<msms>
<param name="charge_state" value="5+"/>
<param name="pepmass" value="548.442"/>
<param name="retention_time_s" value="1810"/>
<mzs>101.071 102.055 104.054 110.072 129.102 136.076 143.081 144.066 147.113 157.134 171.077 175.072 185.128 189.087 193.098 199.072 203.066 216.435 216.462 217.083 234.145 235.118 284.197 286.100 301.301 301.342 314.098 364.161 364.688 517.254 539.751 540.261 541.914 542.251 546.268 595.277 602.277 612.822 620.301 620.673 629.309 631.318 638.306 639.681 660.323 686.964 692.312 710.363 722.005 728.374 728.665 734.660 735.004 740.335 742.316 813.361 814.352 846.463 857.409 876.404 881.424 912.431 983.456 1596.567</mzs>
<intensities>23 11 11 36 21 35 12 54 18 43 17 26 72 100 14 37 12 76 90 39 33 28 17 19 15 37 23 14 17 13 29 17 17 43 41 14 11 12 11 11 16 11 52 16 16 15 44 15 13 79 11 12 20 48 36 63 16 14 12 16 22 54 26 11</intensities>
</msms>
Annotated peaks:
147.113,y1+
234.145,y2+
631.318,y5+
728.374,y6+
364.688,y6++
857.409,y7+
546.268,y9++
638.306,y11++
692.312,y18+++
740.335,y20+++
217.083,b2+
129.102,y1-H2O+
710.363,y6-H2O+
629.309,y11-H2O++
199.072,b2-H2O+
314.098,b3-H2O+
189.087,a2+
364.161,int PHE
101.071,Imm-Q
102.055,Imm-E
104.054,Imm-M
110.072,Imm-H
136.076,Imm-Y
Leading candidate: DTDSTGSPDRDGMQPSPHEPPYHSK - 90%
Modifications: none | Monoisotopic mass: 2737.1674 Da | Share of listed intensity explained: 41% | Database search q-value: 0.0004 | Organism: Mus musculus

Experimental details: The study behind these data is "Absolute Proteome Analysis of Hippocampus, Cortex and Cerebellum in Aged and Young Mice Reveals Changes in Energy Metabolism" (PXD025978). Organism: Mus musculus. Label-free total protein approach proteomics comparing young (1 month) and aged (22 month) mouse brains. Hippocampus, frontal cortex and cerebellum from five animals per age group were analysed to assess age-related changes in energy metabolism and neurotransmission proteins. Experimental condition: strain: C57BL/10J; extract: SDS lysate, MED FASP LysC and trypsin digest. The protease used was trypsin. MS2 spectra: HCD, acquired on Q Exactive HF.